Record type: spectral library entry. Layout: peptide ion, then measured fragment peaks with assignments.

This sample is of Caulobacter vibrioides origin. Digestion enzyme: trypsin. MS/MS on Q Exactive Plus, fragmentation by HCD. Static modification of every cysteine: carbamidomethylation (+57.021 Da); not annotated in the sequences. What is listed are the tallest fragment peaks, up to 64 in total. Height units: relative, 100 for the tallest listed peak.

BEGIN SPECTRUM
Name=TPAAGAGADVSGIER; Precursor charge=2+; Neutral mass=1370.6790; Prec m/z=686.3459
101.071 ... 3 <int(AG-CO)>,
115.087 ... 8 <int(AA-CO)>,
129.066 ... 2 <int(AG)>,
129.102 ... 9,
136.076 ... 2,
141.102 ... 15 <int(PA-CO)>,
143.081 ... 3 <int(AA)>,
153.102 ... 2,
155.082 ... 6,
169.097 ... 32 <int(PA)>,
171.112 ... 46 <a2>,
175.119 ... 27 <y1>,
181.097 ... 7 <b2-H2O>,
199.107 ... 60 <b2>,
199.180 ... 3,
200.103 ... 9 <int(AAG)>,
208.108 ... 2,
216.098 ... 2,
226.118 ... 6,
227.176 ... 2,
240.134 ... 22 <int(PAA)>,
252.134 ... 27 <b3-H2O>,
269.159 ... 2,
270.144 ... 72 <b3>,
283.140 ... 3,
297.157 ... 13 <int(PAAG)>,
304.159 ... 3 <y2>,
309.154 ... 3,
313.187 ... 9 <a4>,
323.170 ... 12 <b4-H2O>,
328.164 ... 2,
340.197 ... 4,
341.182 ... 25 <b4>,
354.176 ... 2,
368.193 ... 9 <int(PAAGA)>,
380.194 ... 13 <b5-H2O>,
398.203 ... 9 <b5>,
441.244 ... 10 <a6>,
451.231 ... 11 <b6-H2O>,
469.238 ... 9 <b6>,
474.266 ... 7 <y4>,
508.249 ... 3 <b7-H2O>,
561.299 ... 18 <y5>,
626.819 ... 3 <y14-H2O++>,
635.821 ... 30 <y14++>,
660.368 ... 31 <y6>,
668.338 ... 3,
677.334 ... 4 <precursor-H2O++>,
677.839 ... 7 <precursor-NH3++>,
775.393 ... 23 <y7>,
846.429 ... 15 <y8>,
903.452 ... 73 <y9>,
974.494 ... 34 <y10>,
1013.485 ... 2,
1031.509 ... 100 <y11>,
1102.547 ... 62 <y12>,
1145.539 ... 2,
1173.587 ... 41 <y13>
END SPECTRUM
Est. probability: 0.99